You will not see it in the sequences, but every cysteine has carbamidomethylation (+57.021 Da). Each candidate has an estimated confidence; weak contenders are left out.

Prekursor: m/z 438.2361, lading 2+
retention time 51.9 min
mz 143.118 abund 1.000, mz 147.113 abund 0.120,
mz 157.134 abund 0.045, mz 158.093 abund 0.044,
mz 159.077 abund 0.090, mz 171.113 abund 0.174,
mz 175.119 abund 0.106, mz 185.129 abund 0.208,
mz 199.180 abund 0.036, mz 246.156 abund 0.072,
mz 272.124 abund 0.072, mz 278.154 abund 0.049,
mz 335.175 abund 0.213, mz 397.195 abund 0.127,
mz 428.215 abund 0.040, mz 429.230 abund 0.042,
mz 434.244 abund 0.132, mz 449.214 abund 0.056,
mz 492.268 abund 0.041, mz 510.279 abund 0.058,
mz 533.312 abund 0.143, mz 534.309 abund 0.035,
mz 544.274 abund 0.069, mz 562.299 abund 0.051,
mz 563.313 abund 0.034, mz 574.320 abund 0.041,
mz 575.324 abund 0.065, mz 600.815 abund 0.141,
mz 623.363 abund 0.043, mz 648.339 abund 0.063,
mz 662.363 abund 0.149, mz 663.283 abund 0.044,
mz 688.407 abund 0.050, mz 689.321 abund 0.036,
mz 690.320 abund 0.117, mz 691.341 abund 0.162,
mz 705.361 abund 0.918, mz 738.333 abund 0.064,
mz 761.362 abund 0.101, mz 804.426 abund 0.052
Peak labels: 147.113 = y1, 278.154 = y2, 335.175 = y3, 434.244 = y4, 533.312 = y5, 648.339 = y6, 705.361 = y7, 171.113 = b2, 143.118 = a2, 429.230 = precursor-H2O^2, 272.124 = int(GDV)
Possible peptides:
- GLGDVVGMK - 0.99
Mods: none | Monoisotopic mass: 874.4582 Da | Matched intensity: 57% | Bond coverage: 7 of 8 | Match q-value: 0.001 | Protein match: Uncharacterized protein (CHLRE_13g576760v5, A0A2K3D023) | Protein positions: 54-62 | Species: Chlamydomonas reinhardtii | Order not shown by the fragments: G1-L2

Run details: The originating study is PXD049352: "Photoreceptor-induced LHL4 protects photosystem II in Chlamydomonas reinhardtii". Sampled organism(s): Chlamydomonas reinhardtii. Cleavage enzyme: trypsin. Acquisition instrument: Orbitrap Exploris 480.